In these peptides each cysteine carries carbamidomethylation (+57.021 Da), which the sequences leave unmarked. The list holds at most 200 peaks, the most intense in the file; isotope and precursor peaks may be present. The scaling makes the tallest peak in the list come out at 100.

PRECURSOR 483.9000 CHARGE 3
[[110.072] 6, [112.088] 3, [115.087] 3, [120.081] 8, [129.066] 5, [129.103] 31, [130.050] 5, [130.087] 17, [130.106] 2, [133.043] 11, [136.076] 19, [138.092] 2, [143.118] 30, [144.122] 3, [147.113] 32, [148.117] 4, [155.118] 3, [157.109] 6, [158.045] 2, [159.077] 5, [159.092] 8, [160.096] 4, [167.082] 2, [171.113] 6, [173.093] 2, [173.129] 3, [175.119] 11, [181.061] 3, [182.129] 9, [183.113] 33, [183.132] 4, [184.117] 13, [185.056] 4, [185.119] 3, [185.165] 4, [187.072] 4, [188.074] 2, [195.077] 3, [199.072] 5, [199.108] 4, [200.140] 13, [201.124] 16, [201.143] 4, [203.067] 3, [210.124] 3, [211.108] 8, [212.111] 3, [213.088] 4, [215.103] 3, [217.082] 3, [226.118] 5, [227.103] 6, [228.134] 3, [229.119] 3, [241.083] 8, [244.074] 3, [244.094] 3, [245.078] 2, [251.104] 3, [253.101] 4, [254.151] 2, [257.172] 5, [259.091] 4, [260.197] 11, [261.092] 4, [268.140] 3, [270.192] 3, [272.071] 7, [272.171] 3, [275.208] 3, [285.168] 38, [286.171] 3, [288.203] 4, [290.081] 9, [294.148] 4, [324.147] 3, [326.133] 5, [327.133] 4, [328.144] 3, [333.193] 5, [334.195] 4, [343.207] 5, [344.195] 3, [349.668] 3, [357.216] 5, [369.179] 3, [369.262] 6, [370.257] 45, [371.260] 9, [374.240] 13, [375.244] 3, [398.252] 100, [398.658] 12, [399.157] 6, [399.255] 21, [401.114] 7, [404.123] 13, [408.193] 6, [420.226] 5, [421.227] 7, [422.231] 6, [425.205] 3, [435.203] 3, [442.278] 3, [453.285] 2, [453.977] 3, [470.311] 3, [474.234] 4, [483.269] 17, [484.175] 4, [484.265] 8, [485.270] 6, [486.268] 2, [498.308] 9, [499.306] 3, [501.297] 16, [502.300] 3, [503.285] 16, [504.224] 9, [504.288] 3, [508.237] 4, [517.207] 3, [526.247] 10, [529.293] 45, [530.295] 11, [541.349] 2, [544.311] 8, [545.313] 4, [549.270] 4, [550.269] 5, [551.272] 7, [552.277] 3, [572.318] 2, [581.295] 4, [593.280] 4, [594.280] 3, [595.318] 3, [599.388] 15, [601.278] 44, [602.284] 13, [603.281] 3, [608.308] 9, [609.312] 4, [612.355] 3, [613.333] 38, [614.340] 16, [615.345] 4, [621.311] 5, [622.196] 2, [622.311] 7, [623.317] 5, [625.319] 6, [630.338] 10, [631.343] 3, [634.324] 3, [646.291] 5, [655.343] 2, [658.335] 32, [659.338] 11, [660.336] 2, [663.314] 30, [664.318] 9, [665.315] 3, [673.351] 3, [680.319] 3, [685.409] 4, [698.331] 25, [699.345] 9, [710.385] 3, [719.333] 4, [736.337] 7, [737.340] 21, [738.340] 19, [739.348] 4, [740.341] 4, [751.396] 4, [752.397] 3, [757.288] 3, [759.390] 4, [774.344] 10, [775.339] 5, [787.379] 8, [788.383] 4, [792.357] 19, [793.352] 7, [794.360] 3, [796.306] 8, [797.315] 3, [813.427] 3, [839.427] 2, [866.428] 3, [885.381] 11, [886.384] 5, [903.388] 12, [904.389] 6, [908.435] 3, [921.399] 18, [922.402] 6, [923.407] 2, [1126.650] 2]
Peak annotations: y1 147.113; y2 260.197; y3 374.240; y4 503.285; y5 663.314; y6 792.357; y7 921.399; b2 285.168; b3 398.252; b4 529.293; b5 658.335; b6 787.379; y1-H2O 129.103; y1-NH3 130.087; y3-NH3 357.216; y4-H2O 485.270; y5-NH3 646.291; y6-H2O 774.344; y7-H2O 903.388; b2-NH3 268.140; a2 257.172; a3 370.257; a4 501.297; a5 630.338; int(CEN) 404.123; int(CENL) 517.207; Imm-R-NH3 112.088; Imm-C(cam) 133.043; y1-H2O 13C 130.106; y1 13C 148.117; b2 13C 286.171; a3 13C 371.260; y3 13C 375.244; b3 13C 399.255; a4 13C 502.300; y4 13C 504.288; b4 13C 530.295; a5 13C 631.343; b5 13C 659.338; b5 13C2 660.336; y5 13C 664.318; b6 13C 788.383; y7-H2O 13C 904.389; y7 13C 922.402; y7 13C2 923.407
Possible identities:
* RQIMEECENLK	99%
Mods: only the fixed ones | Formula: C58H100N18O21S2 | Monoisotopic mass: 1448.6752 Da | Matched intensity: 41% | Source protein: Thyroid receptor-interacting protein 11 (TRIP11, Q15643) | Position in protein: 344-354 | Order not fixed by the main ion series: R1-Q2

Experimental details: In terms of species, the sample is from Homo sapiens. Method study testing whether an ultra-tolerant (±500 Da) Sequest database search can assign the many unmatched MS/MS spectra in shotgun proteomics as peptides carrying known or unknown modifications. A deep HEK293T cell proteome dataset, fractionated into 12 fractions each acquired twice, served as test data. Conditions of this sample: strain: HEK293T; material: cells; method: Q Exactive, data-dependent MS/MS. Protease used: trypsin. How were the ions fragmented? By HCD.